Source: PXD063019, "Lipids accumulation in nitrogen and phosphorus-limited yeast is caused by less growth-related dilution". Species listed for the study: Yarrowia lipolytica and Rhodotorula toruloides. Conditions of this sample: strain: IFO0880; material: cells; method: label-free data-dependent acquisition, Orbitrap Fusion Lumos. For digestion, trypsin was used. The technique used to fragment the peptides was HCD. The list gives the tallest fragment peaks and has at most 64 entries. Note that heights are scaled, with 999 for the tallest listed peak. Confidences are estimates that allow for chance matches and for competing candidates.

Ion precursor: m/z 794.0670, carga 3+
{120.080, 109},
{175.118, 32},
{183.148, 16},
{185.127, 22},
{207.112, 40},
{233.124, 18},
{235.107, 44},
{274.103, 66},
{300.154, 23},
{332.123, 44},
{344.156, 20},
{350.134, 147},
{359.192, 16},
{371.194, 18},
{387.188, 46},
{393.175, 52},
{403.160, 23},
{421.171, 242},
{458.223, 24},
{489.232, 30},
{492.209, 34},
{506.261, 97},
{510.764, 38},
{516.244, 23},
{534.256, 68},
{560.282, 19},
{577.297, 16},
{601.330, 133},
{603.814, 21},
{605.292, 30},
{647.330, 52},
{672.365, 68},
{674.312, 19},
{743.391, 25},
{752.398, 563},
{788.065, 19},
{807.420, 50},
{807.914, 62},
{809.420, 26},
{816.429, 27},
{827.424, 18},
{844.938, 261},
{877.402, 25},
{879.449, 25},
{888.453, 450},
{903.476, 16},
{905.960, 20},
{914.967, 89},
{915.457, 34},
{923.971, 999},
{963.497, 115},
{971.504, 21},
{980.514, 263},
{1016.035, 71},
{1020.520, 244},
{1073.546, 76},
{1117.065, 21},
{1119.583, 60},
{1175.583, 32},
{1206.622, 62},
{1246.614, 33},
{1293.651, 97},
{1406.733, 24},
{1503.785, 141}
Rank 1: FSDAIASGQPLSSVGPGHAPSLER (confident, 99%)
Modifications: none | Cleavages seen: 19 of 23 | Neutral mass: 2379.179 Da | Order not shown by the fragments: P16-G17, P20-E23
Fragment matches:
175.118,y1
601.330,y5
672.365,y6
809.420,y7
963.497,y9
1020.520,y10
510.764,y10^2
1119.583,y11
1206.622,y12
603.814,y12^2
1293.651,y13
647.330,y13^2
1406.733,y14
1503.785,y15
752.398,y15^2
816.429,y16^2
844.938,y17^2
888.453,y18^2
923.971,y19^2
980.514,y20^2
1016.035,y21^2
1073.546,y22^2
1117.065,y23^2
235.107,b2
350.134,b3
421.171,b4
534.256,b5
605.292,b6
877.402,b9
743.391,y15-18^2
807.420,y16-18^2
807.914,y16-17^2
879.449,y18-18^2
914.967,y19-18^2
915.457,y19-17^2
971.504,y20-18^2
332.123,b3-18
403.160,b4-18
516.244,b5-18
674.312,b7-18
207.112,a2
393.175,a4
506.261,a5
577.297,a6
788.065,prec-18^3
185.127,int. AI
274.103,int. SDA
300.154,int. DAI
344.156,int. ASGQ
371.194,int. DAIA
387.188,int. SDAI
120.080,immonium F